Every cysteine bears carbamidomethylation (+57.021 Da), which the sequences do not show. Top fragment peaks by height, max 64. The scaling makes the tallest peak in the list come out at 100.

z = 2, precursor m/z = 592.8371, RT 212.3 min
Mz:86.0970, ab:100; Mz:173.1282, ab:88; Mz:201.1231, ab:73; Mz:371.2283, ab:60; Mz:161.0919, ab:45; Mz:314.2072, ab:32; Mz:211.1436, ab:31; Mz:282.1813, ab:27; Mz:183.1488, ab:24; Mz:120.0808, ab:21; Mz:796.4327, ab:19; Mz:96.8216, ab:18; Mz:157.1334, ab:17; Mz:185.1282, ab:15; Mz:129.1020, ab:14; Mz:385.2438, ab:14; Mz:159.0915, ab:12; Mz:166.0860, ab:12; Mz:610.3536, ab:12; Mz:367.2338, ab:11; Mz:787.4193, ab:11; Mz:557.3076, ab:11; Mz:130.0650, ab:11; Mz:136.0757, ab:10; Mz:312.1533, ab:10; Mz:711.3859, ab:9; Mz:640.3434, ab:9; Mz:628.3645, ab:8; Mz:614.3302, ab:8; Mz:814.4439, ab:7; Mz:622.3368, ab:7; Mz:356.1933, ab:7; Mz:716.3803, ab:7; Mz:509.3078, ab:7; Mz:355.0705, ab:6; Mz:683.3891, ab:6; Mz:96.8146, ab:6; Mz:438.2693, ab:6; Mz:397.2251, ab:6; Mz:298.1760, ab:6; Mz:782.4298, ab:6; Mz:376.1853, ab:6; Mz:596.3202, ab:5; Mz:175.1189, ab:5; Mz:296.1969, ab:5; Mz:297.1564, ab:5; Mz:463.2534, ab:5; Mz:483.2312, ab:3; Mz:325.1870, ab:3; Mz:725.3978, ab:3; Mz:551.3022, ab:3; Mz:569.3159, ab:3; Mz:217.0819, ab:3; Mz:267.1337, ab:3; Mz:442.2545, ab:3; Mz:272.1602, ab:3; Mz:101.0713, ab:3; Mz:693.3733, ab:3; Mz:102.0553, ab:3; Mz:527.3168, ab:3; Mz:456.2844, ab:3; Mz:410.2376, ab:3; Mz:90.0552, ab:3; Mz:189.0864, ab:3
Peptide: SLLAAATWPLAA, firm, 99%
Mods: none | Formula: C56H89N13O15 | Calculated mass: 1183.6601 Da | Precursor error: -0.4 ppm | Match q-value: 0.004 | Order not fixed by the main ion series: S1-L2, P9-L10
Peak assignments: 86.10 is imm. L/I, 90.06 is y(1), 157.13 is LA-CO internal, 159.09 is imm. W, 161.09 is y(2), 173.13 is a(2), 183.15 is PL-CO internal, 185.13 is LA internal, 201.12 is b(2), 211.14 is PL internal, 282.18 is PLA internal, 296.20 is b(3)-H2O, 314.21 is b(3), 367.23 is b(4)-H2O, 371.23 is y(4), 385.24 is b(4), 397.23 is WPL internal, 438.27 is b(5)-H2O, 456.28 is b(5), 509.31 is b(6)-H2O, 527.32 is b(6), 557.31 is y(5), 610.35 is b(7)-H2O, 628.36 is b(7), 640.34 is y(6)-H2O, 711.39 is y(7)-H2O, 796.43 is b(8)-H2O, 814.44 is b(8)

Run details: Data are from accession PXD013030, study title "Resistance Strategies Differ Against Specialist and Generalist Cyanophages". Recorded for this sample: organism: Synechococcus; treatment: cyanophage infection. Proteins were cut into peptides with trypsin. For these measurements the instrument was Q Exactive and fragmentation was done by HCD.